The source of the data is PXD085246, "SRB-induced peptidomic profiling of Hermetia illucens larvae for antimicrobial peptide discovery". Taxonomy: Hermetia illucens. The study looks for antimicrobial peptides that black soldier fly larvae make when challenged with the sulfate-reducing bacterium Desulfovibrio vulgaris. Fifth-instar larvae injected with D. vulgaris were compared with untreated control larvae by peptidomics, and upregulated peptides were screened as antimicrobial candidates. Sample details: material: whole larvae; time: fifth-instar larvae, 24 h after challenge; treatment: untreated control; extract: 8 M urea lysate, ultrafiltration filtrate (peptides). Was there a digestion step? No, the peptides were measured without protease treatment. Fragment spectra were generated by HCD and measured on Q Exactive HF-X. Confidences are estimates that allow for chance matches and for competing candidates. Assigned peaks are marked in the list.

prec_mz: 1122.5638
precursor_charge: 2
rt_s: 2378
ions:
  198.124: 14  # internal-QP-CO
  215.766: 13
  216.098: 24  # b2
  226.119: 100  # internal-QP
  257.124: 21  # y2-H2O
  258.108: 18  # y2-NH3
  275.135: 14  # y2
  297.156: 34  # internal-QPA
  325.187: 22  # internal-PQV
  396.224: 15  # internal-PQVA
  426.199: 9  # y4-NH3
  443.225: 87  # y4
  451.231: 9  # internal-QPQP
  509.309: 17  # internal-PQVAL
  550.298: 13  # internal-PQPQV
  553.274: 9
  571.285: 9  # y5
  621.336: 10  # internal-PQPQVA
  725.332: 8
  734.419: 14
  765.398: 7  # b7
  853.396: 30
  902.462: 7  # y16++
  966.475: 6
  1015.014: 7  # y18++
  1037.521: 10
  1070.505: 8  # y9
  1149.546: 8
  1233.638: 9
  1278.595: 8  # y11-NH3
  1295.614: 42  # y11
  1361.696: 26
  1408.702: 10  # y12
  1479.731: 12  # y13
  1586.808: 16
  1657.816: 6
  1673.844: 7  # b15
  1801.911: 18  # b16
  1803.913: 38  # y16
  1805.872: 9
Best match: SQPQPQVALPQHYAQQPAQQ (prob. 0.99)
Mods: none | Molecular formula: C98H150N30O31 | Precursor mass error: +2.1 ppm | Share of listed intensity explained: 78% | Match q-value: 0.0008 | Measured neutral mass: 2243.113 Da | Stretches of unproven order: S1-Q2, P3-Q4, P5-V7, P10-Q11, H12-Q15, P17-A18